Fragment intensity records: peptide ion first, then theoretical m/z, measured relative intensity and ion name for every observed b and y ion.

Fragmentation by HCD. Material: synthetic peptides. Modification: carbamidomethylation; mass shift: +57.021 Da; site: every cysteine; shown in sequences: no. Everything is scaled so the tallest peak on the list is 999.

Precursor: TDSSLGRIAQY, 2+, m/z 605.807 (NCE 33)
182.081; I=430 [y(1)]
217.082; I=849 [b(2)]
304.114; I=140 [b(3)]
310.140; I=110 [y(2)]
359.180; I=30 [b(7)++]
381.177; I=30 [y(3)]
391.146; I=30 [b(4)]
415.722; I=20 [b(8)++]
451.241; I=20 [b(9)++]
504.230; I=30 [b(5)]
515.270; I=30 [b(10)++]
555.283; I=10 [y(10)++]
650.362; I=80 [y(5)]
707.383; I=999 [y(6)]
717.353; I=250 [b(7)]
820.468; I=480 [y(7)]
830.437; I=120 [b(8)]
901.474; I=400 [b(9)]
907.500; I=440 [y(8)]
994.532; I=839 [y(9)]
1029.532; I=220 [b(10)]
1109.559; I=100 [y(10)]

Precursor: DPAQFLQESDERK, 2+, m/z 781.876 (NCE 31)
213.087; I=190 [b(2)]
284.124; I=250 [b(3)]
303.214; I=70 [y(2)]
412.183; I=340 [b(4)]
432.257; I=260 [y(3)]
502.754; I=20 [y(8)++]
547.283; I=50 [y(4)]
559.251; I=220 [b(5)]
576.288; I=50 [y(9)++]
634.315; I=160 [y(5)]
640.318; I=150 [y(10)++]
672.335; I=160 [b(6)]
675.836; I=150 [y(11)++]
708.823; I=30 [b(12)++]
724.362; I=999 [y(12)++]
763.358; I=240 [y(6)]
800.394; I=50 [b(7)]
891.417; I=390 [y(7)]
929.436; I=30 [b(8)]
1004.501; I=460 [y(8)]
1016.468; I=20 [b(9)]
1131.495; I=10 [b(10)]
1151.569; I=529 [y(9)]
1279.628; I=170 [y(10)]
1350.665; I=70 [y(11)]

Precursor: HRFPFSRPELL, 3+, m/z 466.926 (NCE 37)
132.102; I=280 [y(1)]
147.587; I=70 [b(2)++]
221.121; I=90 [b(3)++]
245.186; I=30 [y(2)]
269.648; I=50 [b(4)++]
294.167; I=190 [b(2)]
343.182; I=40 [b(5)++]
441.236; I=140 [b(3)]
464.749; I=180 [b(7)++]
471.281; I=20 [y(4)]
513.275; I=80 [b(8)++]
577.796; I=999 [b(9)++]
631.356; I=40 [y(10)++]
634.338; I=40 [b(10)++]
685.357; I=30 [b(5)]
714.414; I=180 [y(6)]
772.389; I=20 [b(6)]
958.536; I=40 [y(8)]

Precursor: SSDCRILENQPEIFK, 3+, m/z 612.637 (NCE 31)
147.113; I=270 [y(1)]
175.071; I=220 [b(2)]
294.181; I=270 [y(2)]
303.619; I=30 [b(5)++]
317.184; I=110 [y(5)++]
360.161; I=80 [b(6)++]
407.265; I=140 [y(3)]
416.703; I=30 [b(7)++]
481.224; I=40 [b(8)++]
536.308; I=60 [y(4)]
538.245; I=50 [b(9)++]
602.275; I=70 [b(10)++]
633.361; I=999 [y(5)]
693.891; I=20 [y(11)++]
719.314; I=250 [b(6)]
761.419; I=40 [y(6)]
773.906; I=250 [y(12)++]
831.419; I=420 [y(13)++]
832.398; I=350 [b(7)]
874.935; I=150 [y(14)++]
875.462; I=270 [y(7)]
961.441; I=270 [b(8)]
1004.505; I=130 [y(8)]
1075.484; I=130 [b(9)]
1117.589; I=40 [y(9)]
1203.542; I=60 [b(10)]

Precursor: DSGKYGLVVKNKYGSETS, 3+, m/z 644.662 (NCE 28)
106.050; I=278 [y(1)]
203.066; I=166 [b(2)]
207.098; I=555 [y(2)]
388.183; I=55 [b(4)]
410.714; I=55 [b(8)++]
507.249; I=333 [y(9)++]
551.246; I=111 [b(5)]
556.783; I=222 [y(10)++]
581.317; I=111 [b(11)++]
606.317; I=999 [y(11)++]
608.267; I=55 [b(6)]
643.257; I=111 [y(6)]
691.370; I=166 [y(13)++]
721.352; I=555 [b(7)]
726.896; I=111 [b(13)++]
755.407; I=111 [b(14)++]
771.352; I=111 [y(7)]
772.901; I=500 [y(14)++]
798.923; I=111 [b(15)++]
820.420; I=611 [b(8)]
836.949; I=111 [y(15)++]
863.444; I=444 [b(16)++]
865.460; I=278 [y(16)++]
885.395; I=500 [y(8)]
913.968; I=111 [b(17)++]
919.488; I=333 [b(9)]
1013.490; I=278 [y(9)]
1112.558; I=111 [y(10)]

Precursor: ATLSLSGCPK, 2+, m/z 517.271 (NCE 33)
147.113; I=60 [y(1)]
173.092; I=230 [b(2)]
244.166; I=509 [y(2)]
286.176; I=20 [b(3)]
331.171; I=10 [y(6)++]
373.208; I=50 [b(4)]
404.196; I=80 [y(3)]
461.218; I=220 [y(4)]
548.250; I=669 [y(5)]
661.334; I=440 [y(6)]
748.366; I=999 [y(7)]
861.450; I=350 [y(8)]
962.498; I=20 [y(9)]

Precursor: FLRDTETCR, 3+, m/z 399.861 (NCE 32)
168.078; I=10 [y(2)++]
175.119; I=240 [y(1)]
209.134; I=10 [b(3)++]
218.602; I=30 [y(3)++]
261.160; I=20 [b(2)]
266.648; I=40 [b(4)++]
317.171; I=10 [b(5)++]
335.150; I=260 [y(2)]
417.261; I=40 [b(3)]
436.197; I=639 [y(3)]
469.211; I=410 [y(7)++]
525.753; I=999 [y(8)++]
532.288; I=120 [b(4)]
565.240; I=140 [y(4)]
633.336; I=130 [b(5)]
666.288; I=80 [y(5)]
762.378; I=50 [b(6)]
781.315; I=110 [y(6)]

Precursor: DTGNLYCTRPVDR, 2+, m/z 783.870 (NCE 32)
175.119; I=460 [y(1)]
217.082; I=50 [b(2)]
290.146; I=30 [y(2)]
388.146; I=80 [b(4)]
452.227; I=10 [y(7)++]
486.267; I=190 [y(4)]
501.230; I=60 [b(5)]
533.759; I=30 [y(8)++]
590.301; I=30 [y(9)++]
639.301; I=10 [b(11)++]
647.322; I=20 [y(10)++]
664.294; I=20 [b(6)]
675.833; I=50 [y(11)++]
726.357; I=999 [y(12)++]
1081.473; I=60 [b(9)]
1277.594; I=50 [b(11)]
1392.621; I=190 [b(12)]

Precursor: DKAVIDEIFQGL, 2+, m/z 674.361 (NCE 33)
132.102; I=589 [y(1)]
189.123; I=999 [y(2)]
244.129; I=190 [b(2)]
315.166; I=210 [b(3)]
317.182; I=400 [y(3)]
386.198; I=30 [b(7)++]
414.235; I=440 [b(4)]
442.740; I=30 [b(8)++]
464.250; I=200 [y(4)]
516.274; I=20 [b(9)++]
527.319; I=320 [b(5)]
577.334; I=20 [y(5)]
608.814; I=30 [b(11)++]
642.346; I=140 [b(6)]
771.388; I=390 [b(7)]
884.472; I=450 [b(8)]
1031.541; I=140 [b(9)]
1159.599; I=40 [b(10)]

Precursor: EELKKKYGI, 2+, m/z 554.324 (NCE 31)
132.102; I=100 [y(1)]
189.123; I=300 [y(2)]
259.092; I=739 [b(2)]
352.187; I=210 [y(3)]
368.739; I=170 [y(6)++]
372.177; I=80 [b(3)]
425.281; I=949 [y(7)++]
460.266; I=220 [b(7)++]
480.282; I=759 [y(4)]
488.777; I=829 [b(8)++]
489.803; I=330 [y(8)++]
608.377; I=999 [y(5)]
628.366; I=70 [b(5)]
736.472; I=849 [y(6)]
756.461; I=100 [b(6)]
849.556; I=500 [y(7)]
919.525; I=100 [b(7)]
976.546; I=120 [b(8)]

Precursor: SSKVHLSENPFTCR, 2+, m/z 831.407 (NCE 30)
175.119; I=140 [y(1)]
303.166; I=170 [b(3)]
335.150; I=40 [y(2)]
402.235; I=400 [b(4)]
436.197; I=60 [y(3)]
539.294; I=260 [b(5)]
583.266; I=30 [y(4)]
630.793; I=480 [y(10)++]
652.378; I=310 [b(6)]
680.318; I=390 [y(5)]
739.410; I=50 [b(7)]
744.375; I=190 [y(12)++]
787.891; I=40 [y(13)++]
794.361; I=210 [y(6)]
868.452; I=50 [b(8)]
923.404; I=190 [y(7)]
982.495; I=100 [b(9)]
1010.436; I=999 [y(8)]
1079.548; I=30 [b(10)]
1123.520; I=749 [y(9)]
1260.579; I=849 [y(10)]
1327.664; I=30 [b(12)]
1359.647; I=170 [y(11)]
1487.742; I=30 [y(12)]

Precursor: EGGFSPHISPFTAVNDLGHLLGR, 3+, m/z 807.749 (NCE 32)
175.119; I=80 [y(1)]
187.071; I=40 [b(2)]
232.140; I=250 [y(2)]
244.093; I=70 [b(3)]
298.187; I=190 [y(5)++]
326.698; I=110 [y(6)++]
345.224; I=250 [y(3)]
383.240; I=180 [y(7)++]
391.161; I=40 [b(4)]
440.754; I=70 [y(8)++]
458.309; I=280 [y(4)]
478.193; I=50 [b(5)]
497.775; I=230 [y(9)++]
505.241; I=40 [b(10)++]
547.309; I=170 [y(10)++]
578.775; I=40 [b(11)++]
582.828; I=70 [y(11)++]
595.367; I=230 [y(5)]
629.299; I=150 [b(12)++]
633.352; I=60 [y(12)++]
652.389; I=739 [y(6)]
664.817; I=90 [b(13)++]
712.305; I=120 [b(7)]
714.351; I=20 [b(14)++]
755.412; I=130 [y(14)++]
765.473; I=490 [y(7)]
798.928; I=220 [y(15)++]
825.389; I=160 [b(8)]
828.886; I=30 [b(16)++]
855.470; I=80 [y(16)++]
880.500; I=350 [y(8)]
912.421; I=220 [b(9)]
924.000; I=80 [y(17)++]
972.526; I=180 [y(18)++]
982.469; I=30 [b(19)++]
994.543; I=999 [y(9)]
1039.010; I=20 [b(20)++]
1093.611; I=270 [y(10)]
1156.542; I=100 [b(11)]
1164.648; I=180 [y(11)]
1257.590; I=70 [b(12)]
1265.696; I=90 [y(12)]
1328.627; I=190 [b(13)]
1412.765; I=20 [y(13)]
1427.695; I=50 [b(14)]
1509.817; I=50 [y(14)]
1596.849; I=40 [y(15)]
1709.933; I=20 [y(16)]

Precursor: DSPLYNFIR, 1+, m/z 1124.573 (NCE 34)
175.119; I=270 [y(1)]
288.203; I=40 [y(2)]
300.119; I=50 [b(3)]
413.203; I=140 [b(4)]
435.271; I=50 [y(3)]
549.314; I=50 [y(4)]
576.266; I=70 [b(5)]
690.309; I=40 [b(6)]
712.378; I=20 [y(5)]
837.378; I=70 [b(7)]
922.515; I=70 [y(7)]
950.462; I=10 [b(8)]
1009.547; I=999 [y(8)]

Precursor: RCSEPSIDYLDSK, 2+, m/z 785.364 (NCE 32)
147.113; I=230 [y(1)]
234.145; I=959 [y(2)]
317.139; I=20 [b(2)]
349.172; I=410 [y(3)]
359.153; I=10 [b(6)++]
404.171; I=30 [b(3)]
415.695; I=20 [b(7)++]
462.256; I=170 [y(4)]
473.208; I=90 [b(8)++]
533.214; I=410 [b(4)]
554.740; I=40 [b(9)++]
611.282; I=10 [b(10)++]
625.319; I=300 [y(5)]
630.266; I=20 [b(5)]
717.298; I=140 [b(6)]
740.346; I=110 [y(6)]
830.383; I=170 [b(7)]
853.430; I=20 [y(7)]
945.409; I=999 [b(8)]
1037.515; I=100 [y(9)]
1108.473; I=300 [b(9)]
1221.557; I=180 [b(10)]
1336.584; I=539 [b(11)]
1413.620; I=10 [y(12)]
1423.616; I=70 [b(12)]